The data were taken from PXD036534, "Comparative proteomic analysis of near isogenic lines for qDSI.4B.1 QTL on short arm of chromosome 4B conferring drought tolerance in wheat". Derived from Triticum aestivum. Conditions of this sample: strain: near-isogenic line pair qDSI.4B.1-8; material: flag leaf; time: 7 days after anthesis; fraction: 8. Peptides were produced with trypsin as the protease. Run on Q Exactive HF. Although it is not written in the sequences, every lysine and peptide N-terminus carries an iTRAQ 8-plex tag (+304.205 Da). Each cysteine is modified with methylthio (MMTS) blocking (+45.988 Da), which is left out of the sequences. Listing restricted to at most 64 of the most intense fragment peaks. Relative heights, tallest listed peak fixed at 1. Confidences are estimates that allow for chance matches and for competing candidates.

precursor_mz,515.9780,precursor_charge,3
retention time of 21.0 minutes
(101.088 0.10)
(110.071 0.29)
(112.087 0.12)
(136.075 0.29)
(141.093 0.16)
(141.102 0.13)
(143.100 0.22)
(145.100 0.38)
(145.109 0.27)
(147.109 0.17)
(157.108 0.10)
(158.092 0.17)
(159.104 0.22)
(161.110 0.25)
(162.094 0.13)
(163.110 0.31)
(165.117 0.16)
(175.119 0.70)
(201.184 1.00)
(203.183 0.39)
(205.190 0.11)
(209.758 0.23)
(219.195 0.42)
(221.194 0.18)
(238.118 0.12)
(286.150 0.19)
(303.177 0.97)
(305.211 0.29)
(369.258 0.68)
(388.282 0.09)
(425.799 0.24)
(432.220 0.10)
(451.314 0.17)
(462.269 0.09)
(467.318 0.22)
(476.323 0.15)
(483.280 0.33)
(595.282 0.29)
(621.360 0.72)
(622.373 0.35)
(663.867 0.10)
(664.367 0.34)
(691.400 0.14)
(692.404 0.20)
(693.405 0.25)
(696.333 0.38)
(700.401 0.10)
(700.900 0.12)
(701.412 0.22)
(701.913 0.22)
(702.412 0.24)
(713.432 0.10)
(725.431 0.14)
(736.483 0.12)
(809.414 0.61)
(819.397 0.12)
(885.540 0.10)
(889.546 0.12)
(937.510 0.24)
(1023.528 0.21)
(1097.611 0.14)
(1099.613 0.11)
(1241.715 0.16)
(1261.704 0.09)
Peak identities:
y1+ 175.12
y2+ 303.18
y3+ 432.22
y4+ 595.28
y5+ 696.33
y6+ 809.41
b1++ 369.26
b2++ 425.80
b3++ 476.32
b5++ 622.37
y1-H2O+ 157.11
y1-NH3+ 158.09
y2-NH3+ 286.15
b3-H2O++ 467.32
imm(R-NH3) 112.09
imm(Y) 136.08
tag ion 305.21
Possible identities:
1) KLTYEQR, 0.99
PTMs: only the fixed ones | Formula: C55[13C]14H116N18[15N]2O19 | Bond coverage: 6 of 6 | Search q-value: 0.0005 | Observed mass: 1544.912 Da | Order not shown by the fragments: none